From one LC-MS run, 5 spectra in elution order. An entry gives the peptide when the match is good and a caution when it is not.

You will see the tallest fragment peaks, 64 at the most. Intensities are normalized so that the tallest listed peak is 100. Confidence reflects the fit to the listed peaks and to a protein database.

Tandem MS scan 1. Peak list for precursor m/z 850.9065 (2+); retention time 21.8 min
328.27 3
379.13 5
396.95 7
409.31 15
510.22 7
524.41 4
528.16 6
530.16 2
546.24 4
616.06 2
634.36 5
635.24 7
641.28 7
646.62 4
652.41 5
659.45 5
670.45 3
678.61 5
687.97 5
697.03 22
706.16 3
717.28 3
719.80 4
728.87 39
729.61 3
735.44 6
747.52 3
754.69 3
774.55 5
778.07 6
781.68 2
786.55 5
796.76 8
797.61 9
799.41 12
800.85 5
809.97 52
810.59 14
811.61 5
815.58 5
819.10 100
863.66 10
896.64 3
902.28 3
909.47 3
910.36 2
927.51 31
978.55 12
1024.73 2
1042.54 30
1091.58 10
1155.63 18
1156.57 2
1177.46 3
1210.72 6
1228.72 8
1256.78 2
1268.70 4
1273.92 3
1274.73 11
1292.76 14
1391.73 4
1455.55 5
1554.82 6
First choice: EDTSLLDKM(+15.99)QDYVK
Certainty: near certain
Alternative assignments: n/a
Error: +0.6 ppm
Measured neutral mass: 1699.798 Da
Peptide ends: one end was not made by the enzyme
Marked peaks: 328.27 (b3-H2O) | 409.31 (y3) | 524.41 (y4) | 546.24 (b5) | 634.36 (y5-H2O) | 641.28 (b6-H2O) | 652.41 (y5) | 659.45 (b6) | 774.55 (b7) | 786.55 (y13^2) | 799.41 (y6) | 909.47 (y7-H2O) | 927.51 (y7) | 1042.54 (y8) | 1155.63 (y9) | 1156.57 (y9 13C) | 1177.46 (b10) | 1268.70 (y10) | 1274.73 (b11-H2O) | 1292.76 (b11) | 1455.55 (b12)

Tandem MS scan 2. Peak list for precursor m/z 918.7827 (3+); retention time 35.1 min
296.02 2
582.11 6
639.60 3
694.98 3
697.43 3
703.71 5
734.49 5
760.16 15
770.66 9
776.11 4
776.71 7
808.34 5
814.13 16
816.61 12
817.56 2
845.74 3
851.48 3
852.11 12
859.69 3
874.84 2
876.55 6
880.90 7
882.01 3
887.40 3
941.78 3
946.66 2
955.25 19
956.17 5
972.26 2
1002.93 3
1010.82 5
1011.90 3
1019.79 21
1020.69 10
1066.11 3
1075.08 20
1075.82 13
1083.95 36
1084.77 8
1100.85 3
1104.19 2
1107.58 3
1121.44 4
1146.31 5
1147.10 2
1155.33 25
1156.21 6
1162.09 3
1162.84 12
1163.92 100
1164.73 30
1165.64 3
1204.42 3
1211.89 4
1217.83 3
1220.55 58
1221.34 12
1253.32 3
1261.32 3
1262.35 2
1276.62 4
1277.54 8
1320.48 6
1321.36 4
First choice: ISILC(+57.02)QENYIIQ(+0.98)DGEEIVC(+57.02)KDGR selected as M+1
Certainty: likely
Alternative assignments: ISILC(+57.02)QENYIIQDGEEIVC(+57.02)KDGR selected as M+2 - long shot; ISILC(+57.02)QEN(+0.98)YIIQDGEEIVC(+57.02)KDGR selected as M+1 - long shot
Either deamidation, or the instrument picked a heavier isotope.
Measured neutral mass: 2753.326 Da (M+1 peak)
Marked peaks (first sequence): 697.43 (b6-H2O) | 734.49 (y6) | 760.16 (y13^2) | 814.13 (y20^3) | 852.11 (y21^3) | 955.25 (y16^2) | 1019.79 (y17^2) | 1075.08 (y18-H2O^2) | 1075.82 (y18-NH3^2) | 1083.95 (y18^2) | 1121.44 (b9) | 1155.33 (y19-H2O^2 or y19-NH3^2) | 1162.84 (y10) | 1163.92 (y19^2) | 1220.55 (y20^2) | 1277.54 (y11)

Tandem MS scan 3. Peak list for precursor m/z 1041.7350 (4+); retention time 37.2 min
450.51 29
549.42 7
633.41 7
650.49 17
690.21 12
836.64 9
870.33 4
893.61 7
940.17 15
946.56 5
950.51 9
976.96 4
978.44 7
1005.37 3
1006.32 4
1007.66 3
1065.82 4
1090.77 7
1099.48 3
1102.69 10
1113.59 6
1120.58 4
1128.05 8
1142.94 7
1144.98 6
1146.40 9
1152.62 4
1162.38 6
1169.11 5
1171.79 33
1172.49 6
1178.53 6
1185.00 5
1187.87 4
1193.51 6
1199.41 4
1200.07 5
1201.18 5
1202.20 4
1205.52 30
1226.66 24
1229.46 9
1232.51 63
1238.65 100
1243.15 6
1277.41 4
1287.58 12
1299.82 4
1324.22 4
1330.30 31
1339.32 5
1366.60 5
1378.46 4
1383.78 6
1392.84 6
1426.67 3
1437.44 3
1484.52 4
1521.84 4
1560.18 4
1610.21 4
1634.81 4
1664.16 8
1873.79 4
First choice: GHILSGWHTIYLPDC(+57.02)QPLTVLC(+57.02)DM(+15.99)DTDGGGWTVFQR selected as M+2
Certainty: likely
Alternative assignments: GHILSGWHTIYLPDC(+57.02)Q(+0.98)PLTVLC(+57.02)DM(+15.99)DTDGGGWTVFQR selected as M+1 - long shot
Either deamidation, or the instrument picked a heavier isotope.
Measured neutral mass: 4162.911 Da (M+2 peak)
Marked peaks (first sequence): 450.51 (y3) | 549.42 (y4) | 650.49 (y5) | 690.21 (b12^2) | 836.64 (y6) | 893.61 (y7) | 940.17 (b16^2) | 950.51 (y8) | 1007.66 (y9) | 1102.69 (b10) | 1171.79 (b31^3) | 1205.52 (b32^3) | 1232.51 (b33-H2O^3) | 1238.65 (b33^3) | 1287.58 (b34^3) | 1330.30 (b35^3 or b23-H2O^2) | 1339.32 (b23^2) | 1383.78 (y24-H2O^2) | 1392.84 (y24^2) | 1521.84 (y26-H2O^2) | 1873.79 (y16)

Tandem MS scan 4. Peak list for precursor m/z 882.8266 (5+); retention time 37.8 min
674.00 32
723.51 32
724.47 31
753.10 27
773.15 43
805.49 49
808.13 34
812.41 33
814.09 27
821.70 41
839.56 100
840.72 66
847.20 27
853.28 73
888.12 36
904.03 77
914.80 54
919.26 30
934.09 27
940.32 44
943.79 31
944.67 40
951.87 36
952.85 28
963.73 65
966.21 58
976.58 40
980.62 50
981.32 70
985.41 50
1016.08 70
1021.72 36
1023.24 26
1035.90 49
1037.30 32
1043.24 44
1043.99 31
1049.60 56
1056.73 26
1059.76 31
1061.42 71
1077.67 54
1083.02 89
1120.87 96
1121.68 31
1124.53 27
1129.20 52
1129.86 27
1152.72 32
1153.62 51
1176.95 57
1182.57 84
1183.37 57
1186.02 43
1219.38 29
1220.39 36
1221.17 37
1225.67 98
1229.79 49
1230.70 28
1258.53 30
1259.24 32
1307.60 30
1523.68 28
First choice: APASYFVQ(+0.98)SVLTVSAKDWSDGETYTC(+57.02)VVGHEALPHTVTER selected as M+1
Certainty: toss-up
Alternative assignments: APASYFVQSVLTVSAKDWSDGETYTC(+57.02)VVGHEALPHTVTER selected as M+2 - long shot
Either deamidation, or the instrument picked a heavier isotope.
Measured neutral mass: 4409.097 Da (M+1 peak)
Marked peaks (first sequence): 753.10 (y20^3 or b15-H2O^2) | 839.56 (y7) | 840.72 (y7 13C) | 976.58 (b18^2) | 1016.08 (y27^3) | 1077.67 (b20^2) | 1129.86 (b31^3) | 1152.72 (y10) | 1186.02 (y21^2) | 1219.38 (y33-H2O^3) | 1221.17 (b23^2) | 1229.79 (y22^2) | 1258.53 (y34^3) | 1307.60 (y35^3)

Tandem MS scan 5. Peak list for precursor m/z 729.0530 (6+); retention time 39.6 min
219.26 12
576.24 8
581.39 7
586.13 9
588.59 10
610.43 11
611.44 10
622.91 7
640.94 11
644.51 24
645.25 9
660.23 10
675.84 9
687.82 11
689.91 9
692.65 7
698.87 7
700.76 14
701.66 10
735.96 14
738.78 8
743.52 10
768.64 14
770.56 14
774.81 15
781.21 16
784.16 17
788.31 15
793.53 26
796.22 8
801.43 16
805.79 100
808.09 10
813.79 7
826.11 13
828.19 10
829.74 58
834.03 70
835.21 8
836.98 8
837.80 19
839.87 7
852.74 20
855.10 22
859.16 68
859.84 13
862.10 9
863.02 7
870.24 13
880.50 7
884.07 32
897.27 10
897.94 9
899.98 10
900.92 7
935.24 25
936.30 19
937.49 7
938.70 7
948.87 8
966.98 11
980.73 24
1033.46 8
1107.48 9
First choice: LLSHC(+57.02)LLVTLAAHHPDDFNPSVHASLDKFLANVSTVLTSK selected as M+1
Certainty: toss-up
Alternative assignments: LLSHC(+57.02)LLVTLAAHHPDDFN(+0.98)PSVHASLDKFLANVSTVLTSK - long shot; LLSHC(+57.02)LLVTLAAHHPDDFNPSVHASLDKFLAN(+0.98)VSTVLTSK - long shot
Either deamidation, or the instrument picked a heavier isotope.
Measured neutral mass: 4368.274 Da (M+1 peak)
Marked peaks (first sequence): 738.78 (y21^3) | 834.03 (y8) | 835.21 (y8 13C) | 859.16 (b23^3) | 862.10 (y16^2) | 1107.48 (y21^2)

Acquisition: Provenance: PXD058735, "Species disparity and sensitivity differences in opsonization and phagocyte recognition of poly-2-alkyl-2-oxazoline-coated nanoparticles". Nanoparticles incubated in serum, washed; bound proteins reduced, alkylated, trypsin digested, C18 desalted; nano-LC (3-40% ACN) on LTQ-Orbitrap XL, data-dependent acquisition with top-4 ion-trap CID MS/MS. Proteins were digested with trypsin. Note that fragmentation was by CID. Fragment masses are of low resolution, good to about 0.5 m/z.